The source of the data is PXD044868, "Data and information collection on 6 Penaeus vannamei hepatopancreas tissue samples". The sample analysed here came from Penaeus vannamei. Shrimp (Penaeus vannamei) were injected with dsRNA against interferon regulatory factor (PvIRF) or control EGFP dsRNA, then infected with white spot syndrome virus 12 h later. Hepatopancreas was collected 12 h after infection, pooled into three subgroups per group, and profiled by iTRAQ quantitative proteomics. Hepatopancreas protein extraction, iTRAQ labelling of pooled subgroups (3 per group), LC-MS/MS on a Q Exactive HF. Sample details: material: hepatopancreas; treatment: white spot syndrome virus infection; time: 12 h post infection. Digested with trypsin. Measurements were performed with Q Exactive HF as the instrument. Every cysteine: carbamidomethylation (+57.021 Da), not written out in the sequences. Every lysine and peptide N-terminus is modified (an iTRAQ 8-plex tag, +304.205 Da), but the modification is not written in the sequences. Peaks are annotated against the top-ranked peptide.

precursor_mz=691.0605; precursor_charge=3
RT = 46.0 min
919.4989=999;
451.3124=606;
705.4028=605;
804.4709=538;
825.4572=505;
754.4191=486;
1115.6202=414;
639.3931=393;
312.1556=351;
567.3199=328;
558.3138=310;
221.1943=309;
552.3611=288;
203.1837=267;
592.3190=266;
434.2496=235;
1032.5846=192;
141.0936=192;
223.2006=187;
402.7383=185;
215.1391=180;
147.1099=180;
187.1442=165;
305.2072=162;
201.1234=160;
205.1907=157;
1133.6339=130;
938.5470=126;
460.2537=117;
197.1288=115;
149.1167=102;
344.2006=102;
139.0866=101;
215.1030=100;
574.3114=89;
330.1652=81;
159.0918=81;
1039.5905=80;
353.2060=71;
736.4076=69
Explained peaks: b6+ (919.50); y1+ (451.31); b4+ (705.40); b5+ (804.47); y5+ (825.46); y4+ (754.42); b8-H2O+ (1115.62); y3+ (639.39); internal DIT-H2O (312.16); y2+ (552.36); b3+ (592.32); b1+ (434.25); b7+ (1032.58); internal TL (215.14); internal TL-CO (187.14); b8+ (1133.63); y6+ (938.55); internal TL-H2O (197.13); internal VD (215.10); b3-H2O+ (574.31); internal DIT (330.17); y7+ (1039.59); y4-H2O+ (736.41)
Candidates, best first:
- EGTLVDITLADSTK [99%]
Modifications: only the fixed ones | Calculated monoisotopic mass: 2070.1670 Da | Precursor mass error: -3.5 ppm | Intensity explained: 70% | Cleavages seen: 12 of 13 | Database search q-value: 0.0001 | Cleavage: one end was not made by the enzyme | Order not shown by the fragments: G2-T3